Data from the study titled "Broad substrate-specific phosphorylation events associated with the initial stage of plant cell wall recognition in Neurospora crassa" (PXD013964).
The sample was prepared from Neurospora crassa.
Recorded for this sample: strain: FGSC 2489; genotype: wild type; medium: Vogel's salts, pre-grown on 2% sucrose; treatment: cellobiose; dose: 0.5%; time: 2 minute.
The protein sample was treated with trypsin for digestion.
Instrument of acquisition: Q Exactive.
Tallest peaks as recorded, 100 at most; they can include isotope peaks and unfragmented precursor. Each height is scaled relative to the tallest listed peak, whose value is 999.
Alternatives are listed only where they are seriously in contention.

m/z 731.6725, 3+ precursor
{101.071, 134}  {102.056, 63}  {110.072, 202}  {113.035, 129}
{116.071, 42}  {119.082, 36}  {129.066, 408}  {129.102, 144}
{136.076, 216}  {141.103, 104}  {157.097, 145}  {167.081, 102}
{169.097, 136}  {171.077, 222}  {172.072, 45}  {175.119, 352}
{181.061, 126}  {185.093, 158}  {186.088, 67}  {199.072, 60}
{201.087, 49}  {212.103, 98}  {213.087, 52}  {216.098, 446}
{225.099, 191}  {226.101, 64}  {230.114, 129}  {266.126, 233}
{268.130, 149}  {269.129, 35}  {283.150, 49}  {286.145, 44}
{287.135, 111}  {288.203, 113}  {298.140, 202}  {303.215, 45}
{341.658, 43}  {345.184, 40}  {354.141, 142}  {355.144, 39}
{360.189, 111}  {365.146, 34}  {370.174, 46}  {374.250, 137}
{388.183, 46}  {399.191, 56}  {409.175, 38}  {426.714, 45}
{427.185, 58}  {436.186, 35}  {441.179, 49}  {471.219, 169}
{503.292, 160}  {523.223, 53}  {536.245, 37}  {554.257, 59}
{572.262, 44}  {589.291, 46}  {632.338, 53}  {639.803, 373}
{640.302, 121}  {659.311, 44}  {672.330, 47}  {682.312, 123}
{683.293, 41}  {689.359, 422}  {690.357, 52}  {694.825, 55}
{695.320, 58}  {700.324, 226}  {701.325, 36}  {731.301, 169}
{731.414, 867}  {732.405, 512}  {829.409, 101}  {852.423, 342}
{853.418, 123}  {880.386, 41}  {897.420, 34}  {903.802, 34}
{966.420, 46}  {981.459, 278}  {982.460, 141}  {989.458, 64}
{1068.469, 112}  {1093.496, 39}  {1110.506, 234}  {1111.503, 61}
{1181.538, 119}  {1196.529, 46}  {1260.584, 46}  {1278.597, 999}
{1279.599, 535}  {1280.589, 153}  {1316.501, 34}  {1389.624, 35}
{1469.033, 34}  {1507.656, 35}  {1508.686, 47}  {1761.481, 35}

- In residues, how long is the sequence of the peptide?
  A total of 20 residues.

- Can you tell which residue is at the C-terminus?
  Residue: arginine (R).

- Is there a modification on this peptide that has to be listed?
  No reportable modification.

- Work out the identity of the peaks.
  101.071 = immonium Q | 102.056 = immonium E | 136.076 = immonium Y | 141.103 = int(PA-28) | 157.097 = int(PS-28) | 167.081 = int(PS-18) | 169.097 = int(PA) | 175.119 = y1 | 185.093 = int(PS) | 186.088 = int(GQ) | 199.072 = b2-17 | 201.087 = int(AE) | 212.103 = int(NP) | 216.098 = b2 | 230.114 = int(QT) | 287.135 = int(TGQ) | 298.140 = int(PAE) | 303.215 = y2 | 345.184 = y6^2 | 374.250 = y3 | 388.183 = int(TGQT) | 426.714 = y7^2 | 427.185 = int(PAEE) | 471.219 = int(PSTGQ) | 503.292 = y4 | 632.338 = y5 | 639.803 = y11^2 | 640.302 = y11^2 isotope | 672.330 = y6-17 | 689.359 = y6 | 690.357 = y6 isotope | 694.825 = y12-18^2 | 695.320 = y12-17^2 | 852.423 = y7 | 897.420 = y16^2 | 981.459 = y8 | 982.460 = y8 isotope | 989.458 = y18^2 | 1110.506 = y9 | 1111.503 = y9 isotope | 1181.538 = y10 | 1260.584 = y11-18 | 1278.597 = y11 | 1279.599 = y11 isotope | 1389.624 = y12-17

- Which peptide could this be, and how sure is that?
  TNPSTGQTQPAEEYGEEAKR
Confidence: 0.99
Alternatives: none

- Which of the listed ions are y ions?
  y1, y2, y3, y4, y5, y6, y7, y8, y9, y10, y11, y16 and y18.

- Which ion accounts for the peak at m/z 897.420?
  Ion y16^2 is the peak at m/z 897.420: the last 16 residues (TGQTQPAEEYGEEAKR), charge 2+.